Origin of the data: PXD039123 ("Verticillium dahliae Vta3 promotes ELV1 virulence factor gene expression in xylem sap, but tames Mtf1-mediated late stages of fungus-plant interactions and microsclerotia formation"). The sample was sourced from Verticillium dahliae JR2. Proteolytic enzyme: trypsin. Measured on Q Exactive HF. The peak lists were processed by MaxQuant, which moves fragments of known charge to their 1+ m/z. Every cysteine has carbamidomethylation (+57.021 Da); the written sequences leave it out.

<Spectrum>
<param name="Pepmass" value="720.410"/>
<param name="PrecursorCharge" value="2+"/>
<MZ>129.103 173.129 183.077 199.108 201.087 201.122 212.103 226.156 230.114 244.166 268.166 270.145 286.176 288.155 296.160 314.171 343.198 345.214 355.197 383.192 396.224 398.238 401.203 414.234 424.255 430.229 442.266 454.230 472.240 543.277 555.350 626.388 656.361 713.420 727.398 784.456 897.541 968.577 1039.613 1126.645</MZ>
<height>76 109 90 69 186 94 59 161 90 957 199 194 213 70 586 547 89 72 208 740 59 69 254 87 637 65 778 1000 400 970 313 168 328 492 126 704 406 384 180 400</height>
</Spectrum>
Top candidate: [Acetyl]-ASISAALASALPTPK
Probability correct: 0.99
Mods: acetylation on the N-terminus | Formula: C64H110N16O21 | Share of listed intensity explained: 95% | Cleavages seen: 12 of 14 | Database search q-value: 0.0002 | Neutral mass: 1438.805 Da
Peaks accounted for: 244.166 y2, 345.214 y3, 442.266 y4, 555.350 y5, 626.388 y6, 713.420 y7, 784.456 y8, 897.541 y9, 968.577 y10, 1039.613 y11, 1126.645 y12, 201.087 b2, 314.171 b3, 401.203 b4, 472.240 b5, 543.277 b6, 656.361 b7, 727.398 b8, 129.103 y1-H2O, 226.156 y2-H2O, 424.255 y4-H2O, 183.077 b2-H2O, 296.160 b3-H2O, 383.192 b4-H2O, 454.230 b5-H2O, 286.176 a3, 173.129 int(SI-CO), 199.108 int(PT), 201.122 int(SI), 212.103 int(SAA-H2O), 230.114 int(SAA), 270.145 int(SIS-H2O), 288.155 int(SIS), 343.198 int(ISAA)